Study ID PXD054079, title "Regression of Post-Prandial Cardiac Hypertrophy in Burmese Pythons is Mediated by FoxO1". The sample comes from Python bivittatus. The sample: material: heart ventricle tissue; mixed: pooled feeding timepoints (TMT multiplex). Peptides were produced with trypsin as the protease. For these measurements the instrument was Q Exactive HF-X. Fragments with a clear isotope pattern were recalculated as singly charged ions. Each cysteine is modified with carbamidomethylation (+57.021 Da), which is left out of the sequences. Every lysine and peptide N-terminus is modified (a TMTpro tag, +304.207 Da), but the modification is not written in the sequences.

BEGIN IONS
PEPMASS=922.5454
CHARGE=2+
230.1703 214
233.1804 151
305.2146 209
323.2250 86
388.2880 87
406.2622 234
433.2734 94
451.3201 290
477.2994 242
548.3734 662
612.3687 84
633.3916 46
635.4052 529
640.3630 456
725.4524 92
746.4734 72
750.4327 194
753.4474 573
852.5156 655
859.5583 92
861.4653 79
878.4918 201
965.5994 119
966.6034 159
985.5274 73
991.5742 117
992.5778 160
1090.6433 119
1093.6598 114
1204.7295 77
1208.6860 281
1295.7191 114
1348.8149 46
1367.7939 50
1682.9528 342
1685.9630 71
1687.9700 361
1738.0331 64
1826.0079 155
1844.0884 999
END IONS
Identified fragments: 451.32 [y1+]; 548.37 [y2+]; 635.41 [y3+]; 750.43 [y4+]; 878.49 [y5+]; 991.57 [y6+]; 1090.64 [y7+]; 406.26 [b1+]; 477.30 [b2+]; 640.36 [b3+]; 753.45 [b4+]; 852.52 [b5+]; 965.60 [b6+]; 1093.66 [b7+]; 1208.69 [b8+]; 1295.72 [b9+]; 861.47 [y5-NH3+]; 612.37 [a3+]; 725.45 [a4+]; 305.21 [intact tag]; 966.60 [b6+ isotope]; 992.58 [y6+ isotope]
Proposed sequence: TAYLVIQDSPK via the M+1 peak
Reliability: good
Other candidates: none in contention
PTMs: only the fixed ones; Elemental formula: C72[13C]14H141N15[15N]4O24; Residues the ladder does not order: none